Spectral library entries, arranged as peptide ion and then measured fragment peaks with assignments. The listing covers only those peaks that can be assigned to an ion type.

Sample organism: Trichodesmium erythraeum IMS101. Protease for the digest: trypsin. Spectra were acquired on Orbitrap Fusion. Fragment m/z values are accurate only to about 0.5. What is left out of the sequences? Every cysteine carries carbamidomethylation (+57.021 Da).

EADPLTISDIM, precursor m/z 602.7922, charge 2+
<150.05, 74> [y1+]
<173.09, 22> [a2+]
<183.05, 42> [b2-H2O+]
<201.14, 46> [b2+]
<263.08, 42> [y2+]
<298.15, 33> [b3-H2O+]
<316.14, 43> [b3+]
<395.14, 35> [b4-H2O+]
<413.13, 23> [b4+]
<508.20, 27> [b5-H2O+]
<526.29, 33> [b5+]
<578.27, 21> [y5+]
<609.26, 100> [b6-H2O+]
<610.37, 33> [b6-H2O+ iso1]
<627.27, 87> [b6+]
<628.35, 25> [b6+ iso1]
<722.34, 43> [b7-H2O+]
<740.39, 44> [b7+]
Assignment confidence: 99%